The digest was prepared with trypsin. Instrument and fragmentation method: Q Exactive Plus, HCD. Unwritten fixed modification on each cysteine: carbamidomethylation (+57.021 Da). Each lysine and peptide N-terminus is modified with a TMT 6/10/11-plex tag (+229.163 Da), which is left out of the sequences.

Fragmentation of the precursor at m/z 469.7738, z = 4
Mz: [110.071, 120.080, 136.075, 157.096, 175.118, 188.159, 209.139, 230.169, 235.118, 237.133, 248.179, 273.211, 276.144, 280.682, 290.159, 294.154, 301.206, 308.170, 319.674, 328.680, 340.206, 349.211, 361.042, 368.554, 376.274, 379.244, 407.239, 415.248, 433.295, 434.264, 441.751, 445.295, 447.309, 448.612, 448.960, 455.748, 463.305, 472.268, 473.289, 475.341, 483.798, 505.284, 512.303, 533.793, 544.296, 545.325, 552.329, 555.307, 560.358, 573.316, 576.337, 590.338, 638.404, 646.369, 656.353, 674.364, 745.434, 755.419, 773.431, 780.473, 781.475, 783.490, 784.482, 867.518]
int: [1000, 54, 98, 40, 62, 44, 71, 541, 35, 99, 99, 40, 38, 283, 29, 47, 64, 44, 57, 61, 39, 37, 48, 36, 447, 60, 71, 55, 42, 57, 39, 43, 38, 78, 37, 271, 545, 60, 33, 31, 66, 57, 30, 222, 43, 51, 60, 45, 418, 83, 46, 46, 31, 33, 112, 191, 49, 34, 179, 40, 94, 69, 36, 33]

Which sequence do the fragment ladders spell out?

Neutral precursor mass: 1875.066 Da, from m/z 469.7738 at charge 4+.

With water plus a proton (19.018) as the starting point, the y ladder from the C-terminus reads:
y1 376.274: +357.256 = K(+229.16)
y2 463.305: +87.031 = S
y3 560.358: +97.053 = P
y 867.518: +307.160 = a gap (residues unknown)
Mass difference, last y ion to MH+: 1008.56 = a gap (residues unknown)

b series | from N-terminus | start H+ (1.007):
b1 301.206: +300.199 = A with the terminal +229.16
b2 415.248: +114.042 = N
b3 472.268: +57.020 = G
b4 573.316: +101.048 = T
b5 674.364: +101.048 = T
b6 773.431: +99.067 = V

The complement of y 867.518 lies 236.13 from b 773.431: a gap that may be H + V (this step gives no order)

Combined: ANGTTV(236.13 Da)(307.160 Da)PSK. These steps give only the mass of each gap.

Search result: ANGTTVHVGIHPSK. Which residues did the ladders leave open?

Gap 236.13 -> HV (236.127)
Gap 307.160 -> GIH (307.164)
Peptide mass: 1875.073 Da (calculated).

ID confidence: 0.99
Peaks accounted for: 110.07 immonium H; 157.10 internal VG; 209.14 internal VH-CO; 230.17 tag ion; 235.12 internal HP; 237.13 internal VH; 273.21 a1; 280.68 y3^2; 294.15 internal HVG; 301.21 b1; 308.17 internal GIH; 340.21 y4-H2O^2; 349.21 y4^2; 368.55 y8^3; 376.27 y1; 407.24 internal HVGI; 415.25 b2; 434.26 y6^2; 445.30 y2-H2O; 455.75 b7^2; 463.31 y2; 472.27 b3; 483.80 y7^2; 505.28 b8^2; 533.79 b9^2; 545.33 a4; 552.33 y8^2; 555.31 b4-H2O; 560.36 y3; 573.32 b4; 590.34 b10^2; 646.37 a5; 656.35 b5-H2O; 674.36 b5; 745.43 a6; 755.42 b6-H2O; 773.43 b6; 867.52 y6